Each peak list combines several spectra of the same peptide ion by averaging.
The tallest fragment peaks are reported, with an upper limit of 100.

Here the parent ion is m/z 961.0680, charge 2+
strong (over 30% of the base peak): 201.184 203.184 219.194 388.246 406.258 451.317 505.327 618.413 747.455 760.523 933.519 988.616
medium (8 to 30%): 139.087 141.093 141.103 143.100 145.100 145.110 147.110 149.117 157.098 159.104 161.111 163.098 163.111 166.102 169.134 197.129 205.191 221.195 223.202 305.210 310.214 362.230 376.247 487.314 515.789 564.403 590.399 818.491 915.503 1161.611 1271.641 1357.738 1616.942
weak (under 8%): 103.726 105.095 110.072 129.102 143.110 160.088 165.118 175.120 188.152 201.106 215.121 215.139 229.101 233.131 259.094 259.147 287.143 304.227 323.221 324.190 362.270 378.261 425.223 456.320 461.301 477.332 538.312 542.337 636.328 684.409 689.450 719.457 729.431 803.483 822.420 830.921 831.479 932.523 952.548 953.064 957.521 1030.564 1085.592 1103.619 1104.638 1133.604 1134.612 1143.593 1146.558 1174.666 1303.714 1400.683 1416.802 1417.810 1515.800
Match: (+304.21)-TVLEADPMPVIK(+304.21)
Certainty: 0.99
Modifications: an iTRAQ 8-plex tag on the N-terminus and an iTRAQ 8-plex tag on K12
Molecular formula: C73[13C]14H149N19[15N]2O24S
Backbone bonds with an ion: 10 of 11
Protein: Pyridoxal phosphate phosphatase YbhA (ybhA, P21829)
Matched peaks:
169.134 internal-PV-CO
197.129 internal-PV
201.106 internal-PM-CO
229.101 internal-PM
305.210 tag ion
310.214 internal-PVI
378.261 a1
406.258 b1
425.223 internal-PMPV
451.317 y1
477.332 a2
487.314 b2-H2O
505.327 b2
538.312 internal-PMPVI
564.403 y2
618.413 b3
719.457 a4
747.455 b4
760.523 y4
818.491 b5
915.503 b6-H2O
933.519 b6
952.548 p-NH3++
953.064 p-NH3++ isotope
988.616 y6
1030.564 b7
1133.604 a8
1134.612 a8 isotope
1143.593 b8-H2O
1161.611 b8
1174.666 y8
1303.714 y9
1357.738 b10
1416.802 y10
1417.810 y10 isotope

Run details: Taxonomy: Escherichia coli. Frag. method: HCD.